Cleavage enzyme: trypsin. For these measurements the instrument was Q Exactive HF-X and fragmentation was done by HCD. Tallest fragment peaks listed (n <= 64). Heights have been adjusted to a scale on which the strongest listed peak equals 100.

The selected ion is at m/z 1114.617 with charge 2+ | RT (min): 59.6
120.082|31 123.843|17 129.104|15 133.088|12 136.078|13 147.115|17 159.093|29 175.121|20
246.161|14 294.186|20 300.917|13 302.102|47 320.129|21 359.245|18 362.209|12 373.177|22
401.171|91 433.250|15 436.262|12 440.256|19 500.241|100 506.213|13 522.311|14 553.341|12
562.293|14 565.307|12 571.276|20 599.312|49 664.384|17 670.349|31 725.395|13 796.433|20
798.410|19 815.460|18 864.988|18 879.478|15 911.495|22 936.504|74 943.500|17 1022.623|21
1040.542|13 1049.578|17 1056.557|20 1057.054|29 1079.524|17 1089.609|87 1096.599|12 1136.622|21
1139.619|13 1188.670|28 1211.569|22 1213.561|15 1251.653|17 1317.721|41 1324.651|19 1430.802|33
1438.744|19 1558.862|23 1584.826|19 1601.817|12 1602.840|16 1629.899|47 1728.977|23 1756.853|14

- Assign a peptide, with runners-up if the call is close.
  DADVVVAQLEVPKEAVEAAFK [0.90]

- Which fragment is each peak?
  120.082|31 [Imm-F] 123.843|17 [?] 129.104|15 [y1-H2O] 133.088|12 [?] 136.078|13 [?] 147.115|17 [y1] 159.093|29 [?] 175.121|20 [?]
246.161|14 [?] 294.186|20 [y2] 300.917|13 [?] 302.102|47 [b3] 320.129|21 [?] 359.245|18 [?] 362.209|12 [?] 373.177|22 [a4]
401.171|91 [b4] 433.250|15 [?] 436.262|12 [y4] 440.256|19 [?] 500.241|100 [b5] 506.213|13 [?] 522.311|14 [?] 553.341|12 [?]
562.293|14 [?] 565.307|12 [y5] 571.276|20 [?] 599.312|49 [b6] 664.384|17 [?] 670.349|31 [b7] 725.395|13 [?] 796.433|20 [?]
798.410|19 [b8] 815.460|18 [y15++] 864.988|18 [y16++] 879.478|15 [?] 911.495|22 [b9] 936.504|74 [?] 943.500|17 [?] 1022.623|21 [?]
1040.542|13 [b10] 1049.578|17 [?] 1056.557|20 [?] 1057.054|29 [?] 1079.524|17 [?] 1089.609|87 [y10] 1096.599|12 [?] 1136.622|21 [?]
1139.619|13 [b11] 1188.670|28 [y11] 1211.569|22 [?] 1213.561|15 [?] 1251.653|17 [?] 1317.721|41 [y12] 1324.651|19 [?] 1430.802|33 [y13]
1438.744|19 [?] 1558.862|23 [y14] 1584.826|19 [?] 1601.817|12 [?] 1602.840|16 [?] 1629.899|47 [y15] 1728.977|23 [y16] 1756.853|14 [?]

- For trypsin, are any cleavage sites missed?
  Missed cleavage count: 1; located after K13.